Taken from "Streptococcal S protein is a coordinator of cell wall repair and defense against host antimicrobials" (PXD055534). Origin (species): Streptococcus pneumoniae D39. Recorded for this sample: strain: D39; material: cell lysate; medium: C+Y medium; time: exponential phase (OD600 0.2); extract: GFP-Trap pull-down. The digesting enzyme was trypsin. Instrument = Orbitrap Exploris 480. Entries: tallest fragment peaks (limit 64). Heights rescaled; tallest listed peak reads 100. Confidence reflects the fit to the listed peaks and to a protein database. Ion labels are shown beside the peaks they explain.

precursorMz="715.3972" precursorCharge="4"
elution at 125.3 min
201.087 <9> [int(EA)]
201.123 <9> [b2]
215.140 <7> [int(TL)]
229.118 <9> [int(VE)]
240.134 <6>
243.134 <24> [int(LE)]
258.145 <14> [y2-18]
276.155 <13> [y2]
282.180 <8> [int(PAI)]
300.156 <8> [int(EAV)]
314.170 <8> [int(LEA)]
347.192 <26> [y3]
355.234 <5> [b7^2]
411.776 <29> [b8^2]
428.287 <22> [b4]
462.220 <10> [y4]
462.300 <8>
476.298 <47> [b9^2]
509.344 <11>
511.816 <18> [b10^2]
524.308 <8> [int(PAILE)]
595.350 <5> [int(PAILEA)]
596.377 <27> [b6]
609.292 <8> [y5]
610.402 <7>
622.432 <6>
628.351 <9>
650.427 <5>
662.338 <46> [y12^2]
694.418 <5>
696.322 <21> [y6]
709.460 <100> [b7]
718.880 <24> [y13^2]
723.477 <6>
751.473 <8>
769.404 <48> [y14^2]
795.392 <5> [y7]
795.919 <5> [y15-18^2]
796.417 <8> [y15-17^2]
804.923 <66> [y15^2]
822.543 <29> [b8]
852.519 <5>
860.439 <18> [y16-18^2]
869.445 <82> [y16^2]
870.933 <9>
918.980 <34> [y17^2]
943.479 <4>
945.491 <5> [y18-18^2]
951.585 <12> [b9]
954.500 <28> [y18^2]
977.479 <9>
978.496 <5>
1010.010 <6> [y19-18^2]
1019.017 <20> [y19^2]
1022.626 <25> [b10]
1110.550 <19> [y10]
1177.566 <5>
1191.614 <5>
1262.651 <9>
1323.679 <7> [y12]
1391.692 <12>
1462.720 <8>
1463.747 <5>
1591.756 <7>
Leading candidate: SLKVPAILEAVEATLGRPAFVSFDAEK
How sure: firm
Alternative assignments: -
Molecular formula: C131H212N32O39
Error: +0.3 ppm
Explained intensity: 86%
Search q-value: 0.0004